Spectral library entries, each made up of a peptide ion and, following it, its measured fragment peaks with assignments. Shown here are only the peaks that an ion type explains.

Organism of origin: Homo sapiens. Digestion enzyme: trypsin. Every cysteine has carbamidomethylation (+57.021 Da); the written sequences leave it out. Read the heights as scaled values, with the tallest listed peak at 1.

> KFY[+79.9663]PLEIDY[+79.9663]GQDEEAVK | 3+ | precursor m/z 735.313
- 359.061;0.095 <internal DY[+79.9663]>
- 365.171;0.083 <b5++>
- 401.191;0.080 <y7-NH3++>
- 416.084;0.105 <internal DY[+79.9663]G>
- 446.257;0.090 <y4>
- 472.144;0.160 <internal IDY[+79.9663]>
- 486.232;0.101 <b7++>
- 519.194;0.229 <b3>
- 559.718;0.122 <y9++>
- 560.224;0.140 <y9++ M+1>
- 575.306;0.165 <y5>
- 608.241;0.083 <y10-H2O++>
- 616.247;0.083 <b4>
- 617.239;0.435 <y10++>
- 617.736;0.436 <y10++ M+1>
- 665.267;0.162 <b9++>
- 673.776;0.655 <y11++>
- 690.330;0.178 <y6>
- 729.303;0.127 <precursor-H2O+++>
- 729.340;0.558 <b5>
- 801.361;0.084 <y7-NH3>
- 818.389;0.186 <y7>
- 858.379;0.971 <b6>
- 875.410;1.000 <y8>
- 971.459;0.340 <b7>
- 979.878;0.110 <b15++>
- 1029.911;0.169 <y16-NH3++>
- 1086.483;0.196 <b8>
- 1087.488;0.203 <b8 M+1>
- 1118.433;0.227 <y9>
- 1233.460;0.106 <y10>
- 1234.469;0.130 <y10 M+1>
- 1346.549;0.094 <y11>
Posterior probability: 0.99